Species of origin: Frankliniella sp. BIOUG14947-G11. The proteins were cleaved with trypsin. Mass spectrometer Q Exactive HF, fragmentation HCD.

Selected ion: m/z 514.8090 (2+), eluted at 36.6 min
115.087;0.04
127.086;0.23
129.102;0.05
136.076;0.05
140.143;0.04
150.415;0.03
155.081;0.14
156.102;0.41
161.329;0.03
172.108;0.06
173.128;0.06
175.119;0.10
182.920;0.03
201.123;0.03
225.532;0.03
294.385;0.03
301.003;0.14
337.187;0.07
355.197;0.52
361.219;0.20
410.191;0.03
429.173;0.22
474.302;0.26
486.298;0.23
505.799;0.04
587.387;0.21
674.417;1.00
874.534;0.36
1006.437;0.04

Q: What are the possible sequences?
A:
1. GPK[+72.0211]SIISVR [0.90]

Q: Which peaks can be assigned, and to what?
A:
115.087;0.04 ?
127.086;0.23 a2
129.102;0.05 ?
136.076;0.05 ?
140.143;0.04 ?
150.415;0.03 ?
155.081;0.14 b2
156.102;0.41 ?
161.329;0.03 ?
172.108;0.06 ?
173.128;0.06 internal SI-CO
175.119;0.10 y1
182.920;0.03 ?
201.123;0.03 internal SI
225.532;0.03 ?
294.385;0.03 ?
301.003;0.14 ?
337.187;0.07 b3-H2O
355.197;0.52 b3
361.219;0.20 y3
410.191;0.03 ?
429.173;0.22 ?
474.302;0.26 y4
486.298;0.23 y8++
505.799;0.04 prec-H2O++
587.387;0.21 y5
674.417;1.00 y6
874.534;0.36 y7
1006.437;0.04 ?

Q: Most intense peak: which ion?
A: m/z 674.417 represents y6, namely the last 6 residues (SIISVR), charge 1+.

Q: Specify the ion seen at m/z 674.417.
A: The peak at m/z 674.417 is assigned to y6, which represents the last 6 residues (SIISVR), charge 1+.

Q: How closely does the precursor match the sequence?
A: m/z calculated: 514.8086. Resulting error: +0.8 ppm.

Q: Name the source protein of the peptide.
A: UTP--glucose-1-phosphate uridylyltransferase (LOC113216006, A0A9C6XQA2, Frankliniella occidentalis), residues 127 to 135 (other genes whose proteins hold it: 1).